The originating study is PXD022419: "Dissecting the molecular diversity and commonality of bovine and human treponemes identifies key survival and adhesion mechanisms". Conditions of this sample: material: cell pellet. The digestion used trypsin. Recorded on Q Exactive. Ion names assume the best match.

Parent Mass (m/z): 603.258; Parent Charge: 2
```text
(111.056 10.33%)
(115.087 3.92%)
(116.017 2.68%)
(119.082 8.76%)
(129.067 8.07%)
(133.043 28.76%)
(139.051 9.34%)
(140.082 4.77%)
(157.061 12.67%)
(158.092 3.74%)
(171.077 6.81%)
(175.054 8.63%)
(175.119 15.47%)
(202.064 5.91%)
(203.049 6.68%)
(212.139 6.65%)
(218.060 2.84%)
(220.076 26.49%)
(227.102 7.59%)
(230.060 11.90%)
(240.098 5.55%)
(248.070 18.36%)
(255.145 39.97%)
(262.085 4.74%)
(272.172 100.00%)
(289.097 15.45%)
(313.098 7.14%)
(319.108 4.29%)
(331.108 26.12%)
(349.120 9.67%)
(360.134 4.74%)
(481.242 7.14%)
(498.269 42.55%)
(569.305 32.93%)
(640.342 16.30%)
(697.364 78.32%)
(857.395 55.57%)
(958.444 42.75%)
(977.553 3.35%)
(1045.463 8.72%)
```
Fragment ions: y1 +R = 175.12; y2 +P = 272.17; y4 +PE = 498.27; y5 +A = 569.31; y6 +A = 640.34; y7 +G = 697.36; y8 +C[Carbamidomethyl] = 857.40; y9 +T = 958.44; b2 +C[Carbamidomethyl]S = 248.07; b3 +T = 349.12; y1-NH3 = 158.09; y2-NH3 = 255.15; y4-NH3 = 481.24; b2-H2O = 230.06; b3-H2O = 331.11; a1 = 133.04; a2 = 220.08; internal GA = 129.07; internal C[Carbamidomethyl]G = 218.06; internal PE = 227.10; internal TC[Carbamidomethyl] = 262.09; internal C[Carbamidomethyl]GA = 289.10; internal TC[Carbamidomethyl]G = 319.11; internal C[Carbamidomethyl]GAA = 360.13
Proposed peptides:
1) C[Carbamidomethyl]STC[Carbamidomethyl]GAAPEPR - confident
Backbone bonds with an ion: 8 of 10
Source protein: Methionine--tRNA ligase (metG, A0AA87NRE7)
Protein positions: 172-182
Observed mass: 1204.501 Da
Stretches of unproven order: C1-S2, P8-E9